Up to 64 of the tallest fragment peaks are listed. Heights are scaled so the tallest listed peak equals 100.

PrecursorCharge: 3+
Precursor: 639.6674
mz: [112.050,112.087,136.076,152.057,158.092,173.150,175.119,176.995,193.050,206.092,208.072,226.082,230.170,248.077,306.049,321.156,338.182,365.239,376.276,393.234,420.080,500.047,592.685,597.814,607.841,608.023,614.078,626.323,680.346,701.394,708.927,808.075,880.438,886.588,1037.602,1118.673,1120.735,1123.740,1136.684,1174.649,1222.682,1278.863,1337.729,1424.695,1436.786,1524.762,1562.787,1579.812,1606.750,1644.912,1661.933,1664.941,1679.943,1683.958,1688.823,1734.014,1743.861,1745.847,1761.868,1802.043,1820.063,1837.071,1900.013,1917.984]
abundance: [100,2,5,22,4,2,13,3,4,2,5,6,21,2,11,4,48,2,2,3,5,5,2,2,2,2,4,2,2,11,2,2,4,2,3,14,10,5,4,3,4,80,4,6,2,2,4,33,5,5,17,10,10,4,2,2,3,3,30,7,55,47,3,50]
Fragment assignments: 175.119: y(1) | 338.182: y(2) | 1524.762: y(11) | 393.234: b(1) | 680.346: b(4) | 1037.602: b(5) | 1222.682: b(7) | 1579.812: b(10) | 158.092: y(1)-NH3 | 321.156: y(2)-NH3 | 1562.787: b(10)-NH3 | 365.239: a(1) | 112.087: immonium R-NH3 | 136.076: immonium Y | 230.170: cleaved tag
First choice: [+229.1629]-YTGEK[+229.1629]GQNQDYR
Confidence: secure, 99%
Lower-ranked matches: none close
Modifications: a TMT 6/10/11-plex tag on the N-terminus and a TMT 6/10/11-plex tag on K5; Molecular formula: C77[13C]8H131N21[15N]2O27; Intensity explained: 20%; Backbone bonds with an ion: 6 of 11; Species: Homo sapiens; Precursor neutral mass: 1915.980 Da; Stretches of unproven order: T2-E4, G6-Q7, N8-D10

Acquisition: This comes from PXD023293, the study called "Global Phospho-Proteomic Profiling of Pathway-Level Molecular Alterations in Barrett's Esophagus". The sample material stems from Homo sapiens. Recorded for this sample: material: esophageal biopsy; multiplexed: Barrett's esophagus, paired adjacent normal and non-Barrett's control biopsies. Digestion enzyme: trypsin. MS instrument: Q Exactive HF-X. Where isotope peaks gave a fragment's charge, it was converted to its singly charged m/z.